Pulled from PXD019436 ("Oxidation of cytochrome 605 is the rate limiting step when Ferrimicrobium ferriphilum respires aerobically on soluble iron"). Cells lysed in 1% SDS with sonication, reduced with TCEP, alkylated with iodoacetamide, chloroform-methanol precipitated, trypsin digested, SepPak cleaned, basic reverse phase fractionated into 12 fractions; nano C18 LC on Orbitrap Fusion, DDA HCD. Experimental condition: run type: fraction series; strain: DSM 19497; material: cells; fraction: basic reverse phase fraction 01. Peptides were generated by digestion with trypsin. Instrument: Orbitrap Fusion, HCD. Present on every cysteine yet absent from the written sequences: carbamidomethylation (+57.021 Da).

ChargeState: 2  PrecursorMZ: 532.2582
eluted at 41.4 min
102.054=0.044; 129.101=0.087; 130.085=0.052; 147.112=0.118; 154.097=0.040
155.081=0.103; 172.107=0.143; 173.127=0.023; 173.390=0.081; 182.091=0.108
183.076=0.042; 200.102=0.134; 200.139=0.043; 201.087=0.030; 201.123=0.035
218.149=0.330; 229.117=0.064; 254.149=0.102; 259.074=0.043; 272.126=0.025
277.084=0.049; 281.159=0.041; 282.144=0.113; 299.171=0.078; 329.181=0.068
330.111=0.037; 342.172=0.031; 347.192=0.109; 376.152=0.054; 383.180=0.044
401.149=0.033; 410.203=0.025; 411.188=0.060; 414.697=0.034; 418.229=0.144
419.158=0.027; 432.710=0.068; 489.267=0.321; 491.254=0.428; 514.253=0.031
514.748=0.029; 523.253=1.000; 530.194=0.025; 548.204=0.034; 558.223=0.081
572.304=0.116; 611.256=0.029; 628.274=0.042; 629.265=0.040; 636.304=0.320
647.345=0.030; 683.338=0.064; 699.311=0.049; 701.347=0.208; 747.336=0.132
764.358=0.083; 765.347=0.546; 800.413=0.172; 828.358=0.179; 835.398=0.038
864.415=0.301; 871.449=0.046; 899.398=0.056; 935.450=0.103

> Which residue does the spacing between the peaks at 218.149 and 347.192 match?
Taking the difference yields 129.043, in agreement with glutamate (E), residue mass 129.043.

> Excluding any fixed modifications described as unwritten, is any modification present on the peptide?
Yes (oxidation on M5).

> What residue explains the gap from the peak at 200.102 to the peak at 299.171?
With a residue mass of 99.068, valine (V) matches the gap of 99.069.

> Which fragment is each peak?
102.054 → Imm-E
129.101 → y1-H2O
130.085 → y1-NH3
147.112 → y1
172.107 → a2
182.091 → b2-H2O
183.076 → b2-NH3
200.102 → b2
200.139 → y2-H2O
201.087 → AE internal
201.123 → y2-NH3
218.149 → y2
229.117 → VE internal
259.074 → EM[Oxidation]-H2O internal
272.126 → AAE internal
277.084 → EM[Oxidation] internal
281.159 → b3-H2O
282.144 → b3-NH3
299.171 → b3
329.181 → y3-H2O
347.192 → y3
376.152 → VEM[Oxidation] internal
383.180 → y7 2+
410.203 → b4-H2O
411.188 → b4-NH3
418.229 → y4
419.158 → EM[Oxidation]AA internal
432.710 → y8 2+
489.267 → y5
523.253 → p-H2O 2+
558.223 → b5-NH3
572.304 → y6-CH4SO
628.274 → b6-H2O
629.265 → b6-NH3
636.304 → y6
699.311 → b7-H2O
701.347 → y7-CH4SO
747.336 → y7-H2O
765.347 → y7
800.413 → y8-CH4SO
828.358 → b8-H2O
864.415 → y8
871.449 → y9-CH4SO
899.398 → b9-H2O
935.450 → y9

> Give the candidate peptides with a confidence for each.
QAVEM[Oxidation]AAEAK [near certain, 99%]

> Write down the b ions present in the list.
b2 and b3.

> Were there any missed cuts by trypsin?
No.